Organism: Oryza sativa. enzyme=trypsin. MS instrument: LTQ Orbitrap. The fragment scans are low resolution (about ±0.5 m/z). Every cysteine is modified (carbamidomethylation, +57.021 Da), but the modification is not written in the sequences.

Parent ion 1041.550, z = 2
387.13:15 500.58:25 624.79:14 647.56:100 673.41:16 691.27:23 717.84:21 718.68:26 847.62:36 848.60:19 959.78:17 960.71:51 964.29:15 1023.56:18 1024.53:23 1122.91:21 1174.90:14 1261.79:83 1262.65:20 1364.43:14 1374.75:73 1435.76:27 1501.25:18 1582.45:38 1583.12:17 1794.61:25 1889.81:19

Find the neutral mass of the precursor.
That works out to 2081.085 Da: (m/z − 1.00728) × 2.

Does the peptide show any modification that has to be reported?
No modifications to list.

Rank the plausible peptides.
FMSDNLLSDVLEAFLVIR
Confidence: 0.99
Competing matches: none in contention

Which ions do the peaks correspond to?
387.13 y3 | 500.58 y4 | 647.56 y5 | 691.27 b6-NH3 | 718.68 y6 | 847.62 y7 | 848.60 y7 M+1 | 960.71 y8 | 1023.56 b9 | 1122.91 b10 | 1174.90 y10 | 1261.79 y11 | 1262.65 y11 M+1 | 1374.75 y12 | 1435.76 b13 | 1583.12 b14